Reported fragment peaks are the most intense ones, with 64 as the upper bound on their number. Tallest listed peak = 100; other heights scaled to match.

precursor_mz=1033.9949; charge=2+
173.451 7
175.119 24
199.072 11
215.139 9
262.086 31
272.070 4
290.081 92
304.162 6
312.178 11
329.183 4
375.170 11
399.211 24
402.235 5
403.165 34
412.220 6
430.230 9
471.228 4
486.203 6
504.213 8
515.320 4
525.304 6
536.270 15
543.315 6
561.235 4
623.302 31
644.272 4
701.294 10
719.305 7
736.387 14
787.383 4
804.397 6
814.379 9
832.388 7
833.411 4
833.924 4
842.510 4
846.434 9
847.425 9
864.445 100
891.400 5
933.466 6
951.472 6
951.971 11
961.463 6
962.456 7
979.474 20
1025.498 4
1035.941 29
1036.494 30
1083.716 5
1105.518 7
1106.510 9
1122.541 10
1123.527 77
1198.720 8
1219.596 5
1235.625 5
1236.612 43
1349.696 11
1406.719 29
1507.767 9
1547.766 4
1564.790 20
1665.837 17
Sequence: C(cam)EITGTGLISGNQISHSHR
ID confidence: 0.90
Next best: none
Monoisotopic mass: 2065.9963 Da; Mass error: -10.2 ppm; Backbone bonds with an ion: 14 of 18; Protein: Large ribosomal subunit protein bL28 (rpmB, Q8RDR9); Protein positions: 4-22; Observed mass: 2065.975 Da; Order not shown by the fragments: C1-E2, T6-G7, S10-N12
Ion assignments: {"175.119": "y1", "215.139": "IT internal", "262.086": "a2", "272.070": "b2-H2O", "290.081": "b2", "312.178": "y2", "329.183": "QIS internal", "375.170": "a3", "399.211": "y3", "403.165": "b3", "486.203": "b4-H2O", "504.213": "b4", "536.270": "y4", "561.235": "b5", "623.302": "y5", "644.272": "b6-H2O", "701.294": "b7-H2O", "719.305": "b7", "736.387": "y6", "804.397": "a8", "814.379": "b8-H2O", "832.388": "b8", "846.434": "y7-H2O", "847.425": "y7-NH3", "864.445": "y7", "961.463": "y8-NH3", "1025.498": "parent-NH3^2", "1105.518": "y10-NH3", "1122.541": "y10", "1235.625": "y11"}

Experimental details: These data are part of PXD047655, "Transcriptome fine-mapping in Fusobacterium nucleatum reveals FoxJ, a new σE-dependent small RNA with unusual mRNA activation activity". The sample originates from Fusobacterium nucleatum subsp. nucleatum ATCC 23726. Sample conditions: strain: ATCC 23726; material: cells; genome: NZ_CP028109.1. Digestion enzyme: trypsin. Instrument: Orbitrap Fusion (fragmentation by HCD).